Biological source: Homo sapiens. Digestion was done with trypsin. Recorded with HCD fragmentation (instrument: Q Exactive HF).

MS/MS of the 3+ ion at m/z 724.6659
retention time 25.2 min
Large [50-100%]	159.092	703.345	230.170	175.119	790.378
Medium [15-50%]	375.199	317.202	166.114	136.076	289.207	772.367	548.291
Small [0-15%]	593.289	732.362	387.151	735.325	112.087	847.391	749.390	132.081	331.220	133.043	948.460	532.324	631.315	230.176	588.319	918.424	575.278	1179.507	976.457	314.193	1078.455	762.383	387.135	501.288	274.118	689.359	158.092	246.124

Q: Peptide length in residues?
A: Residues: 17.

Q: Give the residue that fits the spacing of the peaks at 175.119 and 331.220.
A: The gap comes to 156.101. The residue that fits is arginine (R), residue mass 156.101.

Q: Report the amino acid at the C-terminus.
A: R = arginine.

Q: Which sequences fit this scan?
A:
  (+229.16)-SPSSDSWTC(+57.02)ADTSTERR, very strong, 99%

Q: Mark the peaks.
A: {"imm. W": 159.092, "b(5)": 703.345, "whole tag": 230.170, "y(1)": 175.119, "b(6)": 790.378, "y(6)++": 375.199, "b(1)": 317.202, "y(2)++": 166.114, "a(1)": 289.207, "b(6)-H2O": 772.367, "y(6)-NH3": 732.362, "internal PSSD": 387.151, "y(12)++": 735.325, "imm. R-NH3": 112.087, "y(7)-NH3": 847.391, "y(6)": 749.390, "y(2)": 331.220, "imm. C(cam)": 133.043, "a(7)": 948.460, "y(5)-NH3": 631.315, "b(4)": 588.319, "y(8)-NH3": 918.424, "y(10)-NH3": 1179.507, "b(7)": 976.457, "y(2)-NH3": 314.193, "y(9)-NH3": 1078.455, "a(6)": 762.383, "b(3)": 501.288, "internal SW": 274.118, "y(1)-NH3": 158.092, "internal SW-CO": 246.124}

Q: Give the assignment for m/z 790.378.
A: The ion b(6) accounts for m/z 790.378: the first 6 residues (SPSSDS), charge 1+.